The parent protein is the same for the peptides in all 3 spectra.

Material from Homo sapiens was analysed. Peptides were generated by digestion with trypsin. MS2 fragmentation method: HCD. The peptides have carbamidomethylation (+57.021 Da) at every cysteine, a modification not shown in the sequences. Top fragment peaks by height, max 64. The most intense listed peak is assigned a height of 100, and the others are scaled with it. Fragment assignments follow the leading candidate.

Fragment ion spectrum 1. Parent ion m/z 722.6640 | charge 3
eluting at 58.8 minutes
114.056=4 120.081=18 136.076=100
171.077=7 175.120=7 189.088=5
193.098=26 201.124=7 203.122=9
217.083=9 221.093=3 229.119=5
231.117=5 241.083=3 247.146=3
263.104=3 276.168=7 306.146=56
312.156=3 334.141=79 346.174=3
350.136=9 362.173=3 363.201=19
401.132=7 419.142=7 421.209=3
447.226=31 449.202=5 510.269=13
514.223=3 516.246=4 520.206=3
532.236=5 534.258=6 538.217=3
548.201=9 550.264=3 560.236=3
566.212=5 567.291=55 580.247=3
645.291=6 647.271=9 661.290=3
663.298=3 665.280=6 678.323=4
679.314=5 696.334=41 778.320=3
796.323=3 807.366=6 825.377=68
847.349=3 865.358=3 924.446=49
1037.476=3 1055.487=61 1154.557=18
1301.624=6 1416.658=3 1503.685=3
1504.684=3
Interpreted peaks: 136.076: imm Y | 334.141: b_3 | 825.377: y_7 | 1055.487: y_9 | 306.146: a_3 | 567.291: y_5 | 924.446: y_8 | 696.334: y_6 | 447.226: b_4 | 193.098: internal-GY-CO | 363.201: y_3 | 120.081: imm F | 1154.557: y_10 | 510.269: y_4 | 203.122: internal-VM-CO | 350.136: internal-SDF | 217.083: internal-SE | 175.120: y_1 | 276.168: y_2 | 201.124: internal-LS | 419.142: internal-SESD | 171.077: b_2 | 645.291: b_6-H2O | 807.366: y_7-H2O | 1301.624: y_11 | 534.258: b_5 | 449.202: internal-SDFV | 231.117: internal-VM | 229.119: internal-VE | 679.314: y_6-NH3 | 189.088: internal-ST | 516.246: b_5-H2O | 114.056: b_1 | 678.323: y_6-H2O | 847.349: b_8-H2O | 1504.684: y_13 iso1 | 221.093: internal-GY | 362.173: internal-DFV | 663.298: b_6 | 865.358: b_8 | 1037.476: y_9-H2O | 1503.685: y_13 | 263.104: internal-DF | 247.146: internal-FV | 421.209: internal-GYLS | 550.264: y_5-NH3 | 346.174: y_3-NH3 | 1416.658: y_12
Best candidate: [Acetyl]-AGYLSESDFVMVEEGFSTR, confident, 99%

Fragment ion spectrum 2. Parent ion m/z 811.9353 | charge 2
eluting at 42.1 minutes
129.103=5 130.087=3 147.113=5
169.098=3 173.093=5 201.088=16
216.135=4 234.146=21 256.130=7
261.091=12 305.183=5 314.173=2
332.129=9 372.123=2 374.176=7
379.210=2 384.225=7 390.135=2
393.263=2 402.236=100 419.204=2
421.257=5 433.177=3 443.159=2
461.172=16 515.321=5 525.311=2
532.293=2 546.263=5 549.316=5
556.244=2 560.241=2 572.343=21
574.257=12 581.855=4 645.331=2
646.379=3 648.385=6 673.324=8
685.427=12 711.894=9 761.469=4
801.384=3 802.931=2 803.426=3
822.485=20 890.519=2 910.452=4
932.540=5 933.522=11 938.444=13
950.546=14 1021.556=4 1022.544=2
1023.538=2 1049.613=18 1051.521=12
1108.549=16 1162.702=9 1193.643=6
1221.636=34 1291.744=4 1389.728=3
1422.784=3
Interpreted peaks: 402.236: y_4 | 1221.636: b_11 | 572.343: y_6 | 234.146: y_2 | 822.485: y_8 | 1049.613: y_10 | 1108.549: b_10 | 201.088: b_2 | 461.172: b_4 | 950.546: y_9 | 938.444: b_8 | 1051.521: b_9 | 685.427: y_7 | 261.091: internal-EM | 574.257: b_5 | 933.522: y_9-NH3 | 711.894: y_13++ | 1162.702: y_11 | 332.129: b_3 | 673.324: b_6 | 374.176: internal-MEL | 384.225: y_4-H2O | 256.130: internal-PAS | 1193.643: a_11 | 173.093: a_2 | 932.540: y_9-H2O | 305.183: y_3 | 147.113: y_1 | 546.263: b_10-NH3++ | 421.257: internal-HIGI | 129.103: y_1-H2O | 515.321: y_5 | 216.135: y_2-H2O | 581.855: y_11++ | 910.452: a_8 | 1291.744: y_12 | 646.379: y_12++ | 803.426: prec-NH3++ | 1389.728: b_13 | 1422.784: y_13 | 169.098: internal-PA | 801.384: b_7 | 130.087: y_1-NH3 | 433.177: a_4 | 1023.538: a_9 | 645.331: a_6 | 556.244: b_5-H2O | 525.311: y_10++ | 802.931: prec-H2O++ | 390.135: internal-EME | 443.159: b_4-H2O | 379.210: internal-QHI | 372.123: internal-EME-H2O
Best candidate: AEMELVQHIGIPASK, confident, 99%

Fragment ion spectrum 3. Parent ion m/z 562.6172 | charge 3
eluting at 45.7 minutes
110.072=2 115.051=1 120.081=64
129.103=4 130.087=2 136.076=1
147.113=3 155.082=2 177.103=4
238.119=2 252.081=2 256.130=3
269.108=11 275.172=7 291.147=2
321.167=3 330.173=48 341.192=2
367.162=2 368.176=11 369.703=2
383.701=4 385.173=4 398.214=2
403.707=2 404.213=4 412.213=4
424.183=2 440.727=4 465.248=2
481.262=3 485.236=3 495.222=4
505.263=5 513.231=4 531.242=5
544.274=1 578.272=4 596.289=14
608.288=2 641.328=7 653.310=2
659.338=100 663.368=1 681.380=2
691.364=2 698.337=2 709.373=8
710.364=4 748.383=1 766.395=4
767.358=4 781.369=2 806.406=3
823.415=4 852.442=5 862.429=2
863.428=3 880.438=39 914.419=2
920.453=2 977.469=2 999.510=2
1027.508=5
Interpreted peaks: 659.338: y_7 | 120.081: imm F | 330.173: y_7++ | 880.438: b_9 | 596.289: b_5 | 368.176: b_3 | 269.108: b_2 | 709.373: b_6 | 641.328: y_7-H2O | 275.172: y_3 | 852.442: a_9 | 505.263: y_5 | 1027.508: b_10 | 385.173: internal-PGTE | 578.272: b_5-H2O | 513.231: internal-PGTEGA | 766.395: b_7 | 823.415: b_8 | 412.213: b_8++ | 404.213: y_4 | 440.727: b_9++ | 129.103: y_1-H2O | 383.701: b_7++ | 321.167: y_7-H2O++ | 147.113: y_1 | 481.262: b_4 | 806.406: y_8 | 256.130: internal-PGT | 863.428: y_9 | 403.707: y_8++ | 999.510: a_10 | 155.082: internal-PG | 920.453: y_10 | 238.119: internal-PGT-H2O | 862.429: b_9-H2O | 110.072: imm H | 465.248: internal-HVLD | 691.364: b_6-H2O | 977.469: y_11 | 130.087: y_1-NH3 | 681.380: a_6 | 544.274: y_6-H2O | 748.383: b_7-H2O | 115.051: internal-GG
Best candidate: MHVLDLGGGFPGTEGAK, confident, 99%

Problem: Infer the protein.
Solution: Antizyme inhibitor 2 (AZIN2, Q96A70).

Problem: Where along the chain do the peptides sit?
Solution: AGYLSESDFVMVEEGFSTR (2-20), AEMELVQHIGIPASK (94-108), MHVLDLGGGFPGTEGAK (230-246).

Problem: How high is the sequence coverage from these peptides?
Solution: Sequence coverage: 51/460 residues, 11%.